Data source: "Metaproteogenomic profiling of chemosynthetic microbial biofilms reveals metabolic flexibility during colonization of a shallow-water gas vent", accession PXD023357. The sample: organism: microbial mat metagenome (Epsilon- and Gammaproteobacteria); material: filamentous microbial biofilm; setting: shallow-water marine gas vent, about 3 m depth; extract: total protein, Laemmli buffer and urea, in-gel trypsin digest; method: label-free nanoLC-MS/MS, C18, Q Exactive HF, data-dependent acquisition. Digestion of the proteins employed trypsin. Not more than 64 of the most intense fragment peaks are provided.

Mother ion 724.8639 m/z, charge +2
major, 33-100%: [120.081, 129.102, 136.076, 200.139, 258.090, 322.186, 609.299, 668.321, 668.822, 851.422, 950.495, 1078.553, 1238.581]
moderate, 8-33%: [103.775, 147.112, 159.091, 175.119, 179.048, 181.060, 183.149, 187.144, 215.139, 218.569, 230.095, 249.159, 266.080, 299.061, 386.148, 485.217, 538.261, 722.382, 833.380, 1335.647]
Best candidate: IPC[+57.0215]QVEIASEFR, high
Error: +0.2 ppm
Share of listed intensity explained: 70%
Cleavages seen: 10 of 11
Precursor neutral mass: 1447.713 Da
Peak annotations:
immonium F	120.081
y1	175.119
a2	183.149
PC[+57.0215]-CO internal	230.095
PC[+57.0215] internal	258.090
y2	322.186
PC[+57.0215]Q internal	386.148
PC[+57.0215]QV internal	485.217
y4	538.261
y5	609.299
y11++	668.321
y11++ isotope	668.822
y6	722.382
y7	851.422
y8	950.495
y9	1078.553
y10	1238.581